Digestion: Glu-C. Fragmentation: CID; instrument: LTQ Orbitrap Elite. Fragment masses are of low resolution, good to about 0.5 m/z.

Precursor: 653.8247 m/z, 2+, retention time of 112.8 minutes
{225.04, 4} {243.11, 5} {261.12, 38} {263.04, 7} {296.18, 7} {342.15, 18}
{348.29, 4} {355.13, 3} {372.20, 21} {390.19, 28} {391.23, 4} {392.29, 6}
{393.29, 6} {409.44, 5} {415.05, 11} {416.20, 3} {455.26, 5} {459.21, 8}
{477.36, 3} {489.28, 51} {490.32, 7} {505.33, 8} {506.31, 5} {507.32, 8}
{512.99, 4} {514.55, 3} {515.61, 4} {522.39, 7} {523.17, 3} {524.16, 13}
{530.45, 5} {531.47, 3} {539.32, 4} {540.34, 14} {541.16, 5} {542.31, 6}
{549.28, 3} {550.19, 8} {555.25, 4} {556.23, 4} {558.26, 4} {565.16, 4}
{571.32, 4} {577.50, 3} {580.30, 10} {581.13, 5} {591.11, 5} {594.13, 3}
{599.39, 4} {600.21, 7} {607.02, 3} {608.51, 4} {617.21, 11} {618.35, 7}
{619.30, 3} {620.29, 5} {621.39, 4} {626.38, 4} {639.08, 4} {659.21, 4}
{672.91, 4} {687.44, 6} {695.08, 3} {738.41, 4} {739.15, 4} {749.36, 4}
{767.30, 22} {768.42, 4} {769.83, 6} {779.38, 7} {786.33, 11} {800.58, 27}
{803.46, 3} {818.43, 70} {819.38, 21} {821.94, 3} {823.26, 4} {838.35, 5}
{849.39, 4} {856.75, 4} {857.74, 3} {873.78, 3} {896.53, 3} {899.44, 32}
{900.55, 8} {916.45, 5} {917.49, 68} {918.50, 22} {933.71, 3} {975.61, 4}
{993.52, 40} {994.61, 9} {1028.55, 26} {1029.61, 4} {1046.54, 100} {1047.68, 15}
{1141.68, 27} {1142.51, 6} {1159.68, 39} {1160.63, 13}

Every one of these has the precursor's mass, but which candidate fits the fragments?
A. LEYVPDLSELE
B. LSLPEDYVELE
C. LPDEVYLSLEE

B (LSLPEDYVELE). The matched b and y ions number 8 for A, 11 for B and 5 for C.

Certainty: 99%
Fragment ions:
mz,ion
261.12,y2
296.18,b3-H2O
372.20,y3-H2O
390.19,y3
391.23,y3 M+1
393.29,b4-H2O
489.28,y4
490.32,y4 M+1
522.39,b5-H2O
540.34,b5
541.16,b5 M+1
749.36,y6-H2O
767.30,y6
768.42,y6 M+1
818.43,b7
819.38,b7 M+1
899.44,b8-H2O
900.55,b8-H2O M+1
917.49,b8
918.50,b8 M+1
993.52,y8
994.61,y8 M+1
1028.55,b9-H2O
1029.61,b9-H2O M+1
1046.54,b9
1047.68,b9 M+1
1141.68,b10-H2O
1142.51,b10-H2O M+1
1159.68,b10
1160.63,b10 M+1